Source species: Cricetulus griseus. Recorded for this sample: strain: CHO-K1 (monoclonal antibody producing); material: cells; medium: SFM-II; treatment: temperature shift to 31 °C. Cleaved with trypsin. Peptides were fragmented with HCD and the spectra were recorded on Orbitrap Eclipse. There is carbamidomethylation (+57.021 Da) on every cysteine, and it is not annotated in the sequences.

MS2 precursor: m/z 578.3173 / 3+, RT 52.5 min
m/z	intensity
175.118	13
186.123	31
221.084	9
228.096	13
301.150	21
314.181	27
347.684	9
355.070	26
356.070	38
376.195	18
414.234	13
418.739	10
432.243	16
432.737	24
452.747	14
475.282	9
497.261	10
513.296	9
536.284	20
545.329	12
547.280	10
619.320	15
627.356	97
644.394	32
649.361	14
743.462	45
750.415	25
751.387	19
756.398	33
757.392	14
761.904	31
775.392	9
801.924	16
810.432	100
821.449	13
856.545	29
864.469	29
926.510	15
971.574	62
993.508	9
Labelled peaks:
175.118	y1
627.356	y5
314.181	y5++
756.398	y6
926.510	y8
761.904	y14++
810.432	y15++
864.469	b9
432.737	b9++
801.924	y15-NH3++
Matches:
* LPSRPGAQGIEPQNLR | fairly high
Modified residues: none
Explained intensity: 40%
Bonds covered: 7 of 15
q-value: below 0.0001
Residues whose order the peaks leave open: S3-Q8, P12-L15
Apparently also in the isolation window: GKDIVVLGVEK [z=2] - b2 186.123, b3 301.150, b4 414.234, y4 432.243, y5 545.329, y6 644.394, y7 743.462, y8 856.545, y9 971.574